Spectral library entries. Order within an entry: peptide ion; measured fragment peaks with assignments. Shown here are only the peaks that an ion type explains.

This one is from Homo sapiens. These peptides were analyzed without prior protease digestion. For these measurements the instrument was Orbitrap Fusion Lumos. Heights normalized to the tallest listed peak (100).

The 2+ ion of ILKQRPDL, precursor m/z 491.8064
(199.180, 18) <a2+>
(227.175, 6) <b2+>
(344.181, 2) <y3+>
(413.264, 2) <KQR internal>
(500.283, 3) <y4+>
(628.339, 26) <y5+>
(639.428, 3) <b5+>
(739.407, 7) <y6-NH3+>
(756.434, 100) <y6+>
(851.506, 9) <b7+>
(869.515, 64) <y7+>
(982.602, 94) <precursor+>
P(correct): 99%

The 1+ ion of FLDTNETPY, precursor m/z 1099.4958
(120.081, 41) <imm F>
(233.164, 44) <a2+>
(261.159, 32) <b2+>
(279.133, 100) <y2+>
(313.113, 25) <DTN-H2O internal>
(327.129, 56) <TNE-H2O internal>
(331.125, 17) <DTN internal>
(345.140, 67) <TNE internal>
(376.186, 39) <b3+>
(380.181, 18) <y3+>
(460.167, 21) <DTNE internal>
(477.232, 19) <b4+>
(720.321, 19) <b6+>
(804.344, 13) <b7-NH3+>
P(correct): 99%